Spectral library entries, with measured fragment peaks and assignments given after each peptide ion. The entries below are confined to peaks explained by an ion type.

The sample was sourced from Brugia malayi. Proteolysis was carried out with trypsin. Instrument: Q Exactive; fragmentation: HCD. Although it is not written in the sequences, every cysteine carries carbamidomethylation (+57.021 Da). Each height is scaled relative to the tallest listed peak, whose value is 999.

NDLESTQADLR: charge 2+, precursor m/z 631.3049
101.071 : 50 imm Q, 102.055 : 47 imm E, 158.092 : 100 y1-NH3, 175.119 : 404 y1, 201.123 : 161 internal DL-CO,
202.082 : 336 a2, 212.066 : 29 b2-H2O, 213.050 : 79 b2-NH3, 215.138 : 68 internal LE-CO, 229.117 : 59 internal DL,
230.077 : 821 b2, 230.113 : 46 internal TQ, 243.133 : 139 internal LE, 271.175 : 104 y2-NH3, 288.202 : 999 y2,
315.129 : 27 internal QAD, 315.165 : 59 a3, 325.149 : 69 b3-H2O, 326.133 : 96 b3-NH3, 343.160 : 549 b3,
403.229 : 99 y3, 472.202 : 124 b4, 474.267 : 134 y4, 602.325 : 130 y5, 622.296 : 25 p-H2O++,
703.372 : 229 y6, 772.391 : 27 y7-H2O, 790.403 : 776 y7, 901.436 : 89 y8-H2O, 919.446 : 641 y8,
1032.529 : 214 y9
Reliability: 0.99

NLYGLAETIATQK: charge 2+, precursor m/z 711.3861
101.071 : 147 imm Q, 102.055 : 31 imm E, 129.102 : 125 y1-H2O, 130.086 : 45 y1-NH3, 136.075 : 658 imm Y,
143.117 : 31 internal GL-CO, 147.112 : 122 y1, 171.112 : 36 internal GL, 173.092 : 28 internal AT, 200.138 : 999 a2,
201.086 : 40 internal AE, 215.138 : 33 internal TI, 221.091 : 43 internal YG, 228.133 : 447 b2, 258.144 : 144 y2-NH3,
275.170 : 33 y2, 334.174 : 31 internal LYG, 374.167 : 39 b3-NH3, 376.217 : 227 y3, 391.196 : 325 b3,
429.246 : 46 y4-H2O, 447.254 : 141 y4, 544.273 : 40 b5-NH3, 560.338 : 103 y5, 597.817 : 150 y11++,
661.385 : 60 y6, 702.375 : 48 p-H2O++, 790.430 : 177 y7, 861.462 : 409 y8, 974.544 : 57 y9,
1031.569 : 433 y10, 1194.629 : 437 y11
Reliability: 0.99